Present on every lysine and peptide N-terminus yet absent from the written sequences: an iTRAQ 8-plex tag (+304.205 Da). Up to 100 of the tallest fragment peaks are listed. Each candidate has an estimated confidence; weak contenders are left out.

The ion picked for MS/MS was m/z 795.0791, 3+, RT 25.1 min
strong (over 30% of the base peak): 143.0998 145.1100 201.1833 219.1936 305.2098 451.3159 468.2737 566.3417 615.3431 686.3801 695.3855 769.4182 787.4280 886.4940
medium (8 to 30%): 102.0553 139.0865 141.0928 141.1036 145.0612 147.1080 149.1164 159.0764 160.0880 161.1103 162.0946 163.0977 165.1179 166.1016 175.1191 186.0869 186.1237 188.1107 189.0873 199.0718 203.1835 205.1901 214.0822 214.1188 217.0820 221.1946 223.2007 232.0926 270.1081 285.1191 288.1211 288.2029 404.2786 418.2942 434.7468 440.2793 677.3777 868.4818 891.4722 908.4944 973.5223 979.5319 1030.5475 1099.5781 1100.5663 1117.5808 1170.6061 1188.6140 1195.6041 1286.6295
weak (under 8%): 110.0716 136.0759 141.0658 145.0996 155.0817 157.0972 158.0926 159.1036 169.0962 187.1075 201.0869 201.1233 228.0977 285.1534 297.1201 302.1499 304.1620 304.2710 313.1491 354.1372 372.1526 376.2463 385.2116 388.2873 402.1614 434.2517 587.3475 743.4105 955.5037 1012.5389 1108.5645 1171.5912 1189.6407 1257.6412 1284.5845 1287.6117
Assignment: YFATVSGSASEANVEDK (0.99)
Molecular formula: C90[13C]14H163N25[15N]2O36
Explained intensity: 54%
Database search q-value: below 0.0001
Measured neutral mass: 2382.215 Da
Residues the ladder does not order: N13-V14
What each peak is: y1 (451.3159); y2 (566.3417); y3 (695.3855); y5 (908.4944); y6 (979.5319); y7 (1108.5645); y8 (1195.6041); b1 (468.2737); b2 (615.3431); b3 (686.3801); b4 (787.4280); b5 (886.4940); b6 (973.5223); b7 (1030.5475); b8 (1117.5808); b9 (1188.6140); y3-H2O (677.3777); y5-NH3 (891.4722); b4-H2O (769.4182); b5-H2O (868.4818); b7-H2O (1012.5389); b9-H2O (1170.6061); b10-H2O (1257.6412); a1 (440.2793); a2 (587.3475); internal SA-H2O (141.0658); internal SG (145.0612); internal AN-CO (158.0926); internal SA (159.0764); internal VS-H2O (169.0962); internal AN (186.0869); internal NV-CO (186.1237); internal VS (187.1075); internal SE-CO (189.0873); internal SE-H2O (199.0718); internal EA (201.0869); internal TV (201.1233); internal SGS-H2O (214.0822); internal NV (214.1188); internal SE (217.0820); internal SGS (232.0926); internal ANV (285.1534); internal SEAN (402.1614); immonium E (102.0553); immonium Y (136.0759); cleaved tag (305.2098)

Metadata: organism=Acanthochromis polyacanthus. Sample details: material: whole brain; time: juvenile, 5 weeks old; extract: protein, tryptic peptides, SCX fractionated; mixed channels: control and elevated CO2 (short-term, long-term, inter-generational) for sensitive and tolerant parental phenotypes. The digestion used trypsin. Measurements were performed with Q Exactive HF as the instrument.